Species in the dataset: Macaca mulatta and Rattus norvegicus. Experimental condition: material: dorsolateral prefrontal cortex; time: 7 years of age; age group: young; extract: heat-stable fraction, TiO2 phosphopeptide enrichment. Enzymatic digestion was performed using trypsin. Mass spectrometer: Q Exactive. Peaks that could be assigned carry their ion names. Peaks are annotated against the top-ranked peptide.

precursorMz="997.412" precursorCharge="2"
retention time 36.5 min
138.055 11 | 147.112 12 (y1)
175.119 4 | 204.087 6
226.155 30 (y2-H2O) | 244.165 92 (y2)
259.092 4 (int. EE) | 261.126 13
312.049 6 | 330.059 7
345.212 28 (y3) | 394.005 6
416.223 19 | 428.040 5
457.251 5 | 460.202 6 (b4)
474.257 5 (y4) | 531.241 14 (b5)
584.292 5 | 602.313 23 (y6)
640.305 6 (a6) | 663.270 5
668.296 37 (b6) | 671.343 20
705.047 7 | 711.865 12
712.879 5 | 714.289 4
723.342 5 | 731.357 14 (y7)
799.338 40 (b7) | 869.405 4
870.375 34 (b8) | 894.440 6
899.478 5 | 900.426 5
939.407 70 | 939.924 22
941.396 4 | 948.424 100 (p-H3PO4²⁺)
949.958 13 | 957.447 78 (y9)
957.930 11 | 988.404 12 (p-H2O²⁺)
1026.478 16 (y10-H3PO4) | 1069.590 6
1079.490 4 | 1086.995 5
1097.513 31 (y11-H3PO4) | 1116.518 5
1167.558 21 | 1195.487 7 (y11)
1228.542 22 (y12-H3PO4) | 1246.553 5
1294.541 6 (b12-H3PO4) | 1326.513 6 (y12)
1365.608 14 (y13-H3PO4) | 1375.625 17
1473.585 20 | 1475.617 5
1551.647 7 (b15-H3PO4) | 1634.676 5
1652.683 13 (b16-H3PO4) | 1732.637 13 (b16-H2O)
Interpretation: SKDEAHMAS[Phospho]PEEGAETPK
Match confidence: high
Formula: C78H125N22O35PS | Calculated mass: 1992.8136 Da | Matched intensity: 64% | Backbone bonds with an ion: 12 of 17 | Order taken from the database: S1-E4, P10-E11, G13-A14